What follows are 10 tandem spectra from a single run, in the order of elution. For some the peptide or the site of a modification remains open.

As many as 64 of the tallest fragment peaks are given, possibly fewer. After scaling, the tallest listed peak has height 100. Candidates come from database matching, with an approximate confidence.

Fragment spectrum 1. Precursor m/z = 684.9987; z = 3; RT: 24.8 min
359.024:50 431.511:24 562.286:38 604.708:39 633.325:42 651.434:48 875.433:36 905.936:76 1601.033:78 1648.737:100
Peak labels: y6 (562.29), y7 (633.33), y9 (875.43), y17 2+ (905.94)
Sequences that fit:
1. LEFEAHHNSINQAGSDGVK	0.60

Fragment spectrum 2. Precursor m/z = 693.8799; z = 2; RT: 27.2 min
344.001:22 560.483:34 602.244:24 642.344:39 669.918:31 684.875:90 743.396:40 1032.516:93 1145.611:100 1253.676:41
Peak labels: y6 (642.34), y7 (743.40), y10 (1032.52), y11 (1145.61), precursor-H2O 2+ (684.88)
Sequences that fit:
1. QLLSTTTPTEPAK	0.90

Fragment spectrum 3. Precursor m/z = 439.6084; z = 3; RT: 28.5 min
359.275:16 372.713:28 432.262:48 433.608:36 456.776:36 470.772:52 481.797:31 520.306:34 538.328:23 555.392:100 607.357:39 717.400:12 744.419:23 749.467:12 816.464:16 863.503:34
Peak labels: y5 (555.39), y7 (749.47), y8 (863.50), y8 2+ (432.26), y9 2+ (481.80), y10 2+ (538.33), b6-H2O (607.36), b7-H2O (744.42), b7-H2O 2+ (372.71), b9-H2O 2+ (470.77), b10-H2O 2+ (520.31), precursor-H2O 3+ (433.61)
Sequences that fit:
1. QLLVNGHPVVIK	0.90

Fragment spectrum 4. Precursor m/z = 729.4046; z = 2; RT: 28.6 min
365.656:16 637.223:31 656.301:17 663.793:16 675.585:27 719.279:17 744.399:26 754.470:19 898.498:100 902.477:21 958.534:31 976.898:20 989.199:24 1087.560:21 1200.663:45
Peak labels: y7 (744.40), y9 (958.53), y10 (1087.56), y11 (1200.66)
Sequences that fit:
1. KEIETLAAENLAR	0.90

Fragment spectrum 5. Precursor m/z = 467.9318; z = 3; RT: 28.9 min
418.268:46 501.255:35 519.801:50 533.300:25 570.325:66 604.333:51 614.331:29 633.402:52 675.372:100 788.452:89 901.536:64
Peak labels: y4 (418.27), y5 (533.30), y6 (604.33), y7 (675.37), y8 (788.45), y9 (901.54), y10 2+ (519.80), y11 2+ (570.33), b5 (614.33)
Sequences that fit:
1. YVTHLLAADVATK	0.99

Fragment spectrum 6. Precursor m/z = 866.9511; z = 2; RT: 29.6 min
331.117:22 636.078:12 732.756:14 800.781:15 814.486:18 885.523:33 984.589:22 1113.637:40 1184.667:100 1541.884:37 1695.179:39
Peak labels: y8 (814.49), y9 (885.52), y10 (984.59), y11 (1113.64), y12 (1184.67)
Sequences that fit:
1. SQDFAAEVAAQTAAKPK	0.90

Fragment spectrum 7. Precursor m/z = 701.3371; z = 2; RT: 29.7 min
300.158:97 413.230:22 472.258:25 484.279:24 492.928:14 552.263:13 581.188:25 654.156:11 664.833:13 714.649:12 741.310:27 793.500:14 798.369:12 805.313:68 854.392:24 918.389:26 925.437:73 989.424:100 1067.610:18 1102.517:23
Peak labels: y6 (805.31), y7 (918.39), y8 (989.42), y9 (1102.52), b3 (300.16), b5 (484.28), y6-CH4SO (741.31), y7-CH4SO (854.39), y8-CH4SO (925.44)
Sequences that fit:
1. DALIALGC[+57.0215]M[+15.9949]EHR	0.90

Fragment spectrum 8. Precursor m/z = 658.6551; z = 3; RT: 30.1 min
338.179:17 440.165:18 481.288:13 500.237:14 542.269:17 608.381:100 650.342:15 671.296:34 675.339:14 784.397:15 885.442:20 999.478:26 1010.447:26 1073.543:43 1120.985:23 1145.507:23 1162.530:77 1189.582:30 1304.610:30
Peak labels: y5 (671.30), y6 (784.40), y7 (885.44), y8 (999.48), y8 2+ (500.24), y9 (1162.53), y11 (1304.61), y9-NH3 (1145.51)
Sequences that fit:
1. ALVEQEAAYNTLEEEHK	0.90

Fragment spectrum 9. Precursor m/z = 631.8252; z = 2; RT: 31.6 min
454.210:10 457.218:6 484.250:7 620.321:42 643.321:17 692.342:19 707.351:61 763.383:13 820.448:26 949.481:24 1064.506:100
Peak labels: y5 (620.32), y6 (707.35), y8 (949.48), y9 (1064.51)
Sequences that fit:
1. VVDELSPSNFR	0.90

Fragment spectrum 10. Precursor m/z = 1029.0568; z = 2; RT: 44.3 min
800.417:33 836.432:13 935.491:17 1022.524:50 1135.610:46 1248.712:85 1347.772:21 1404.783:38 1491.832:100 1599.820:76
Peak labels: y7 (836.43), y8 (935.49), y9 (1022.52), y10 (1135.61), y11 (1248.71), y12 (1347.77), y13 (1404.78), y14 (1491.83)
Sequences that fit:
1. TYTSLSGVLISVENAAYLR	0.90

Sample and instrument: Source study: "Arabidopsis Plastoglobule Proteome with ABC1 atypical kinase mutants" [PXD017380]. The sample material stems from Arabidopsis thaliana. Experimental condition: strain: Col-0; time: 2.5 weeks growth; medium: soil, 16 hour photoperiod. For digestion, trypsin was used. The data come from Q Exactive.